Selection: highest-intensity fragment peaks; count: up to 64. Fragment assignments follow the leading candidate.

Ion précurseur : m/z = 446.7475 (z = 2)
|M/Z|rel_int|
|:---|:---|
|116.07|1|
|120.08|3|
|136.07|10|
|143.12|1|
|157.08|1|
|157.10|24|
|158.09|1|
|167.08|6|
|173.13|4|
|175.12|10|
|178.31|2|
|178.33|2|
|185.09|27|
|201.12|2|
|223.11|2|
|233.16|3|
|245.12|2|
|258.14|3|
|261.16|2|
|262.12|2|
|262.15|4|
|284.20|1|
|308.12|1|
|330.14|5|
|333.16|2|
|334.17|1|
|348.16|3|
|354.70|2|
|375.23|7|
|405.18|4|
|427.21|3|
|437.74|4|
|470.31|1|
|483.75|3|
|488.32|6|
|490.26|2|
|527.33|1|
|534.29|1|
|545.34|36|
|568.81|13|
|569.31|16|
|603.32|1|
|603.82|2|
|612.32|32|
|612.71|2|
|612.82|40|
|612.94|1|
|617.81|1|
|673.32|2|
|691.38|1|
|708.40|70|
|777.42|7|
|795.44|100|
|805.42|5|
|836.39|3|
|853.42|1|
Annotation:
mz,ion
136.07,imm Y
157.10,a2
158.09,y1-NH3
167.08,b2-H2O
173.13,int LS-CO
175.12,y1
185.09,b2
201.12,int LS
245.12,y2-NH3
262.15,y2
284.20,int GLL
308.12,int SYG
330.14,b3-H2O
334.17,int YGL
348.16,b3
354.70,y6^2
375.23,y3
405.18,b4
437.74,prec-H2O^2
470.31,y4-H2O
488.32,y4
527.33,y5-H2O
545.34,y5
691.38,y6-NH3
708.40,y6
777.42,y7-H2O
795.44,y7
First choice: PSYGLLSR
ID confidence: probable
Close rivals: PSYGLISR - outside chance
Chemical formula: C40H65N11O12
Monoisotopic mass: 891.4814 Da
Share of listed intensity explained: 69%
Bonds covered: 7 of 7
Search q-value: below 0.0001

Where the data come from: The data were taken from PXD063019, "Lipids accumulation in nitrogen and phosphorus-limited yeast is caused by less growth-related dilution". Species listed for the study: Yarrowia lipolytica and Rhodotorula toruloides. Recorded for this sample: strain: IFO0880; material: cells; method: label-free data-dependent acquisition, Orbitrap Fusion Lumos. Cleavage enzyme: trypsin. These are HCD spectra.